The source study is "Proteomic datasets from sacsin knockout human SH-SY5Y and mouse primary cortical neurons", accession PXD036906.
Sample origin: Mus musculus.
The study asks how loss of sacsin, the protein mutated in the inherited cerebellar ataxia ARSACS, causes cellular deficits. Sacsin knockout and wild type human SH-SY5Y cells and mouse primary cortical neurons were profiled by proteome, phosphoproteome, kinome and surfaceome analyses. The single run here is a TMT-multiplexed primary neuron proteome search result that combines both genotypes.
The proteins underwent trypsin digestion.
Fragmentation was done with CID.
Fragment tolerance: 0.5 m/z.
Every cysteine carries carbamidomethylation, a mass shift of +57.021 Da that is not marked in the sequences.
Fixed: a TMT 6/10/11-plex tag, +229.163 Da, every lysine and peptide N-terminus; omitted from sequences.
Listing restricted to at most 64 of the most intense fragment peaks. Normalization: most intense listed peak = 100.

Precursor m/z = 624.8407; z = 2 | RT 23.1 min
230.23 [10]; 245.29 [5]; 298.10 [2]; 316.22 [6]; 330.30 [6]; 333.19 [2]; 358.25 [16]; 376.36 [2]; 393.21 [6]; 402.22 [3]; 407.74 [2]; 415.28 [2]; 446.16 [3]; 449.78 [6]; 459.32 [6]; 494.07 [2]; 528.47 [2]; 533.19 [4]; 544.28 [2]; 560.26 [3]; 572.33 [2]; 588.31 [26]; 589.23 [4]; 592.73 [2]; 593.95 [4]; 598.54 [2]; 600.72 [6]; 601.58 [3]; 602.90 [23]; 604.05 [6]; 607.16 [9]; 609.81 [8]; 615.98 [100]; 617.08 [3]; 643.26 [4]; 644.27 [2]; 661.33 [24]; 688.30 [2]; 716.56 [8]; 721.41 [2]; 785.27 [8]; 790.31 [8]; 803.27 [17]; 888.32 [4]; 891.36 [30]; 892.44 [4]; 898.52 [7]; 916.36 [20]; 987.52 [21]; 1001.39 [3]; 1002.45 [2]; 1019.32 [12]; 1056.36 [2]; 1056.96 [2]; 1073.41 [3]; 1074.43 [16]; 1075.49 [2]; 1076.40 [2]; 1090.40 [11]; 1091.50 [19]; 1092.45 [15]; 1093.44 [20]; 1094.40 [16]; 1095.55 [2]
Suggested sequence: QTEQSIASR, 99%
Theoretical neutral mass: 1247.6673 Da | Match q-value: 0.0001 | Source protein: E3 ubiquitin-protein ligase LRSAM1 (Lrsam1, Q80ZI6) | Neutral mass: 1247.667 Da | Residues whose order the peaks leave open: none
Assigned peaks:
precursor-H2O++	615.98
y8	891.36
b3	588.31
y6	661.33
b7	987.52
b6	916.36
b5	803.27
b1	358.25
b8	1074.43
b4	716.56
y7	790.31
b5-H2O	785.27
b6-H2O	898.52
a1	330.30
y3-NH3	316.22
b2	459.32
y8 iso1	892.44
y5	533.19
b3 iso1	589.23
y6-H2O	643.26
a3	560.26
b8-H2O	1056.36
b8 iso1	1075.49
y3	333.19